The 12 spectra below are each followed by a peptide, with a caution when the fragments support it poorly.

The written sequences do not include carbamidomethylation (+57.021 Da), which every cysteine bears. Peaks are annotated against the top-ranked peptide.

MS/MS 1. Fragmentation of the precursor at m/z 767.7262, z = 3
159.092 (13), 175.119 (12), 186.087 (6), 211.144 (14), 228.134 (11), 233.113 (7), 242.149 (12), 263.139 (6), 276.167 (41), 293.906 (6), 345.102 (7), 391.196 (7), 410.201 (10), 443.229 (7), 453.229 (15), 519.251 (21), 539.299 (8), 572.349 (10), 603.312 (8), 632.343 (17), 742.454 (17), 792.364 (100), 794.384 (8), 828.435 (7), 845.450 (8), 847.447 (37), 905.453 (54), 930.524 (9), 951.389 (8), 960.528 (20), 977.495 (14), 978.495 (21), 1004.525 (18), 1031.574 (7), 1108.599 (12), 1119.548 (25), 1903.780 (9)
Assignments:
ion	m/z
imm. W	159.092
y1	175.119
int(NA)	186.087
int(LQ)	242.149
y2	276.167
y3	391.196
y7 2+	453.229
y4	519.251
b5-H2O	539.299
y5	632.343
y6	792.364
y7	905.453
y8	1004.525
y9	1119.548
Candidates:
#1 GLLSWLQAQNADVICLQDTR 90%
Bonds covered: 9 of 19
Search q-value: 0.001

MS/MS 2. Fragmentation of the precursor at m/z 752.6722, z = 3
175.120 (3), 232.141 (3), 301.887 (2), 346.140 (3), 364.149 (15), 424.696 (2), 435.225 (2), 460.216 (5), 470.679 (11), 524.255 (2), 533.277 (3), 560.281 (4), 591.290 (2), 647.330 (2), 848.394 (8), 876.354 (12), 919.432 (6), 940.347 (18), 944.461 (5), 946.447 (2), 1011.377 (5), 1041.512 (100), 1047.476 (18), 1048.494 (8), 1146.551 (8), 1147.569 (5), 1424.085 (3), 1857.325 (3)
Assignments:
ion	m/z
y1	175.120
y2	232.141
b9 2+	424.696
b10 2+	460.216
y8 2+	470.679
b11 2+	524.255
b6	591.290
b9	848.394
y8-CH4SO	876.354
b10	919.432
y8	940.347
y9	1011.377
b11	1047.476
b12	1146.551
Candidates:
#1 [-17.0265]-QALSHAEAGAQVVAPSDM[+15.9949]M[+15.9949]DGR 90%
Bonds covered: 9 of 21
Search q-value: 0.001

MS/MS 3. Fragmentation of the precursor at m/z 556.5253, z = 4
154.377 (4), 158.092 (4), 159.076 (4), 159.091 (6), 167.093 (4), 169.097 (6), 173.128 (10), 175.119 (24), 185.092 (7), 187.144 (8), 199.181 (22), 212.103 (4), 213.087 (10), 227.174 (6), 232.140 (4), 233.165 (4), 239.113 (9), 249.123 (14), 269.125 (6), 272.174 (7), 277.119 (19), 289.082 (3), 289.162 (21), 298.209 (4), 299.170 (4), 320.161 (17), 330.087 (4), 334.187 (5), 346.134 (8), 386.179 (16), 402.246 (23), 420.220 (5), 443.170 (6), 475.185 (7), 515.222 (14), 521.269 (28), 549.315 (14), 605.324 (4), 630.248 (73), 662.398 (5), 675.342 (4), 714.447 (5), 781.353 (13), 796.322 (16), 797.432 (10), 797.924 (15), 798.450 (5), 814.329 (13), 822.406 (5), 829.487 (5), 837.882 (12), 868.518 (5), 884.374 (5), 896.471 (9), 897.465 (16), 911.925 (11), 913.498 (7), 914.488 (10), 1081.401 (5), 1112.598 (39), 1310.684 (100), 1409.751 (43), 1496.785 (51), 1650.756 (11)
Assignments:
ion	m/z
y1-NH3	158.092
y1	175.119
int(PS)	185.092
int(DP)	213.087
y2	232.140
int(FE-CO)	249.123
int(FE)	277.119
y3	289.162
b3	386.179
y4	402.246
b4	515.222
y5	549.315
y10 2+	605.324
b5	630.248
y6	662.398
b13 2+	781.353
b7-H2O	796.322
b7	814.329
b14 2+	837.882
y11	1310.684
y12	1409.751
y13	1496.785
Candidates:
#1 RNDEDPSVTDRFELFIGGR 99%
Bonds covered: 13 of 18
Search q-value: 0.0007

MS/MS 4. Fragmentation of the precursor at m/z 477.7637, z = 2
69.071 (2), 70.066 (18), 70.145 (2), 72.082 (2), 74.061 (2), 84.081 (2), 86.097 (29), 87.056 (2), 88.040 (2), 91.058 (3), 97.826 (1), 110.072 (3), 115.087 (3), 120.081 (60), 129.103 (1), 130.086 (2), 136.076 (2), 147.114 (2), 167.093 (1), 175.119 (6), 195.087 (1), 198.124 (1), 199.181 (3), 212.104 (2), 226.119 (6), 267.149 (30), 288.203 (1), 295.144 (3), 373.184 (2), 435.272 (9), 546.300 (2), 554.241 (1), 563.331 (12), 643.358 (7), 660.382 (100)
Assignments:
ion	m/z
imm. P	70.066
imm. L/I	86.097
imm. F	120.081
y1	175.119
int(PQ-CO)	198.124
int(PQ)	226.119
a2	267.149
y2	288.203
b2	295.144
y3	435.272
y4-NH3	546.300
y4	563.331
y5-NH3	643.358
y5	660.382
Candidates:
#1 FFPQFIR 99%
Bonds covered: 5 of 6
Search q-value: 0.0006

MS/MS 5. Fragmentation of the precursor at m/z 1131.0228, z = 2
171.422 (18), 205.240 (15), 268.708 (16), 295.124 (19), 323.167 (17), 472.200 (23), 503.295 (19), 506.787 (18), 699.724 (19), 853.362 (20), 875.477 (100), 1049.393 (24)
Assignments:
ion	m/z
b4	472.200
y4	503.295
y7	875.477
Candidates:
#1 [+42.0106]-TEQATNGAADEQQPQFSLQR 60%

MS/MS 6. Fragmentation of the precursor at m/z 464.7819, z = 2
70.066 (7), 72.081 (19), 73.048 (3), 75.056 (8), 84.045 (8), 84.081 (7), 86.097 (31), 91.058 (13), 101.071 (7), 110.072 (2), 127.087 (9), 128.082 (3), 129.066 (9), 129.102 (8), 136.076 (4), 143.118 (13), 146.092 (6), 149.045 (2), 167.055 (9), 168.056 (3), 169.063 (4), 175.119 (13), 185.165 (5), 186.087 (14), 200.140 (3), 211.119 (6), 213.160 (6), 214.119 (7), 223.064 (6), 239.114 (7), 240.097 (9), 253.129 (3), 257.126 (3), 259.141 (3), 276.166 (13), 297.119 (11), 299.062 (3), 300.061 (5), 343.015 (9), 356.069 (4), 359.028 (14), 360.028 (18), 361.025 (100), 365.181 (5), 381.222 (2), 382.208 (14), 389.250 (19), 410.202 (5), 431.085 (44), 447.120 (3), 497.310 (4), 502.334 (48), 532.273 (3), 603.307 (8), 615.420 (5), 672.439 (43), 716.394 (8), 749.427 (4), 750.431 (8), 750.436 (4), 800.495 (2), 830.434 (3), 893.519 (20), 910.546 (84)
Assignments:
ion	m/z
imm. Q-NH3	84.045
imm. L/I	86.097
a1	101.071
y1	175.119
b2-H2O	239.114
b2-NH3	240.097
b2	257.126
y2-NH3	259.141
y2	276.166
b3-NH3	297.119
y3	389.250
b4-NH3	410.202
y4	502.334
y5	615.420
y6	672.439
y7	800.495
Candidates:
#1 QQGILITR 99%
Bonds covered: 7 of 7
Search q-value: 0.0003

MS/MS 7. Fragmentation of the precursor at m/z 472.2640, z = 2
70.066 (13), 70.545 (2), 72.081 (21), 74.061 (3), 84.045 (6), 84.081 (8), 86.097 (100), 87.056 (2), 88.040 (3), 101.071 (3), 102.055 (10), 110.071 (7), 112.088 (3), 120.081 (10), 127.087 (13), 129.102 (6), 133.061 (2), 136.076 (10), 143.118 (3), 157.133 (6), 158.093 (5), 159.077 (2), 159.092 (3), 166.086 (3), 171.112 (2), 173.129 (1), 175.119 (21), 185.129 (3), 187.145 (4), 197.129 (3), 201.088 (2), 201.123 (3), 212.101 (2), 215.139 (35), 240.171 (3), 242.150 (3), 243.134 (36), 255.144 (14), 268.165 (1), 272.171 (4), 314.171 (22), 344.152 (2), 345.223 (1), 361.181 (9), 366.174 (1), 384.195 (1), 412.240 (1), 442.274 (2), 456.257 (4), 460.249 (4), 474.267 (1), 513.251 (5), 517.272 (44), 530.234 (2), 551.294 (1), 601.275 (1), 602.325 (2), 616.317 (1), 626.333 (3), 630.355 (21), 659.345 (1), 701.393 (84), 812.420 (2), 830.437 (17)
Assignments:
ion	m/z
imm. V	72.081
imm. E-H2O	84.045
imm. L/I	86.097
imm. E	102.055
imm. R-NH3	112.088
int(LG-CO)	143.118
int(AL-CO)	157.133
y1-NH3	158.093
int(LG)	171.112
y1	175.119
int(AL)	185.129
int(EA)	201.088
a2	215.139
int(ALG)	242.150
b2	243.134
b3	314.171
y3-NH3	344.152
y3	361.181
y4	460.249
y5	517.272
y6	630.355
y7	701.393
y8-H2O	812.420
y8	830.437
Candidates:
#1 LEALGVGER 99%
Bonds covered: 7 of 8
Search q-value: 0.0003

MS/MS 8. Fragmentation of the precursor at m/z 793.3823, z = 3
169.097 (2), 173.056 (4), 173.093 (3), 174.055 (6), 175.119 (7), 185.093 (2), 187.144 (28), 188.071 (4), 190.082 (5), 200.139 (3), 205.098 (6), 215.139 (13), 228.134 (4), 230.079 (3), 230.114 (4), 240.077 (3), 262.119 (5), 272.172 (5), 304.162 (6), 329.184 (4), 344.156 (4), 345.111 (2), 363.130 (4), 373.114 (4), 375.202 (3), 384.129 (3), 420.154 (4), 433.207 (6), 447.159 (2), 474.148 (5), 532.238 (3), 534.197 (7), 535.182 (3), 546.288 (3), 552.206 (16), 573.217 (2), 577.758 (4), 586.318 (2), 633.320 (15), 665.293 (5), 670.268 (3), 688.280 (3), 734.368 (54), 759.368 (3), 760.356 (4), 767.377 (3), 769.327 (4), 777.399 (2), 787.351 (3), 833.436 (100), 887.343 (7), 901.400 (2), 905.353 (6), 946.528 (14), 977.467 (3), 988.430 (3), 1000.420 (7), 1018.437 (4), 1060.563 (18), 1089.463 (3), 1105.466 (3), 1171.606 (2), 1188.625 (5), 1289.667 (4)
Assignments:
ion	m/z
y1	175.119
a2	187.144
int(LN-CO)	200.139
b2	215.139
int(LN)	228.134
int(ND)	230.079
int(TQ)	230.114
y2	304.162
b3	329.184
int(TQN)	344.156
y3	433.207
int(NDDE)	474.148
y4	546.288
y5	633.320
b6-H2O	670.268
b6	688.280
y6	734.368
b7-H2O	769.327
b7	787.351
y7	833.436
b8	901.400
y8	946.528
b9	988.430
y9	1060.563
b10	1089.463
y10-NH3	1171.606
y10	1188.625
y11	1289.667
Candidates:
#1 TLNDDEVNSTTQNIVTSLEER 99%
Bonds covered: 17 of 20
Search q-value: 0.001

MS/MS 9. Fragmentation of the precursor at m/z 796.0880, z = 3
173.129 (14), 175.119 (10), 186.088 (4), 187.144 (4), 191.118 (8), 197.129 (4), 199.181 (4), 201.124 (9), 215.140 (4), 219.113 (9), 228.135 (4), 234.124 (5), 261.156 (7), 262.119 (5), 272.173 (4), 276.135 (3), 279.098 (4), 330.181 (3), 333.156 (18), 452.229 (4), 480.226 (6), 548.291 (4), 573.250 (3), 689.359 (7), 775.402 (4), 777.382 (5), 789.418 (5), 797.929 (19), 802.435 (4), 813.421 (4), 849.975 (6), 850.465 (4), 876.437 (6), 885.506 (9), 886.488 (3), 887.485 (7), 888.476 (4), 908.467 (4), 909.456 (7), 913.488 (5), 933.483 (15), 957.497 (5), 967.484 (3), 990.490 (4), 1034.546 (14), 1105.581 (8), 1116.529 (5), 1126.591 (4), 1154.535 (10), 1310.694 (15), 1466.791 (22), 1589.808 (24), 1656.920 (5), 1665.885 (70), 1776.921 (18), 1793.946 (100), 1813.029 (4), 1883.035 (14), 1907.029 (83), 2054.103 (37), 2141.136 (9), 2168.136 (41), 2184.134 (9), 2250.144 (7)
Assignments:
ion	m/z
y1	175.119
int(AN)	186.088
a2	191.118
b2	219.113
int(VAG)	228.135
int(NF-CO)	234.124
int(NF)	262.119
y2	272.173
b3	333.156
a4	452.229
b4	480.226
y15-NH3 2+	789.418
y15 2+	797.929
y8	885.506
y17-H2O 2+	888.476
y12	1310.694
y14	1466.791
y16	1665.885
y17-NH3	1776.921
y17	1793.946
y18	1907.029
y19	2054.103
y20	2168.136
Candidates:
#1 FANFLQAQGVRPGDCVAGLLPR 99%
Bonds covered: 11 of 21
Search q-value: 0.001

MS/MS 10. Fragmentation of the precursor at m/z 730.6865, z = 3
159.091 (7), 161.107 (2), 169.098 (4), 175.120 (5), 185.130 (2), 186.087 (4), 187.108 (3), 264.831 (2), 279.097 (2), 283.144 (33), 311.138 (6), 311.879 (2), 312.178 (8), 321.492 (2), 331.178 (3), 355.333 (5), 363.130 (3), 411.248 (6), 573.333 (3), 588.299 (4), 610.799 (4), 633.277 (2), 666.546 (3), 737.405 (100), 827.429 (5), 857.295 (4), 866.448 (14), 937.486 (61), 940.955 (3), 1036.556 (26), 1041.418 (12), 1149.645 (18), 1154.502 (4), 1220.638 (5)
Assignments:
ion	m/z
y1	175.120
int(LA)	185.130
a2	283.144
b2	311.138
y2	312.178
y3	411.248
y6	737.405
b8	857.295
y7	866.448
y8	937.486
y9	1036.556
b10	1041.418
y10	1149.645
b11	1154.502
Candidates:
#1 FYGSDDGDLALVAEPTQVHR 99%
Bonds covered: 10 of 19
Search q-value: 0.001

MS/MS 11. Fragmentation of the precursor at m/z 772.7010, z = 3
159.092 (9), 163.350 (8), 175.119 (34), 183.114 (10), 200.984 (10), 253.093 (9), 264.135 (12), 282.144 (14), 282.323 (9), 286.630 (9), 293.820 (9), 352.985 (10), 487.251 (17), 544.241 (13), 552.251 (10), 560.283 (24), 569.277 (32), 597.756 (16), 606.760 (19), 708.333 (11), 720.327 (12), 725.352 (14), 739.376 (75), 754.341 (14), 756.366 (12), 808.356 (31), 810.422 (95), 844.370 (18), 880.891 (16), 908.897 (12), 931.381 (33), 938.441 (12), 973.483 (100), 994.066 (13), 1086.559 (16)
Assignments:
ion	m/z
y1	175.119
int(HD)	253.093
y9 2+	487.251
y5-NH3	552.251
y5	569.277
b11-H2O 2+	606.760
y7	739.376
y8	810.422
b8	931.381
y9	973.483
y10	1086.559
Candidates:
#1 YEHDLADSPTTLYAGLGHAER 90%
Bonds covered: 7 of 20
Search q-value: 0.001

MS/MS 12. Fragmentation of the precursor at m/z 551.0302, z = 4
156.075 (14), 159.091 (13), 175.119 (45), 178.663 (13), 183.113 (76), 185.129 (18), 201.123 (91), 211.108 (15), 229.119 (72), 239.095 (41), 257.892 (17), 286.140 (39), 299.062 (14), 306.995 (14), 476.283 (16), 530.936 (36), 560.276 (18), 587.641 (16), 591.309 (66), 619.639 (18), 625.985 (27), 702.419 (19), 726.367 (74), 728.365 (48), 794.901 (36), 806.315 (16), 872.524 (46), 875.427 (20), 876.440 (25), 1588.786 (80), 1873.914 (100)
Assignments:
ion	m/z
y1	175.119
a2	201.123
b2-H2O	211.108
b2	229.119
int(VDA)	286.140
y4	476.283
y5	591.309
y13 2+	726.367
y6	728.365
y14 2+	794.901
y7	875.427
y14	1588.786
y17	1873.914
Candidates:
#1 EVVDAVHSYGGLVFHDVTTR 90%
Bonds covered: 9 of 19
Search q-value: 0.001

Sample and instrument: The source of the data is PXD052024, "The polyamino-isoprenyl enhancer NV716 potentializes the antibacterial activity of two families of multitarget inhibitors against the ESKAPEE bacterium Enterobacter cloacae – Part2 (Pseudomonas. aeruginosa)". The material is from Pseudomonas aeruginosa BWHPSA046. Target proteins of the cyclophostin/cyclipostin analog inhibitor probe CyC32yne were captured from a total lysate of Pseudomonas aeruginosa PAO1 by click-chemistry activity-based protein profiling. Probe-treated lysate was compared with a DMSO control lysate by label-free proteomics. Digestion: trypsin. For these measurements the instrument was Q Exactive Plus. Charge deconvolution was applied to those fragments whose charge was readable.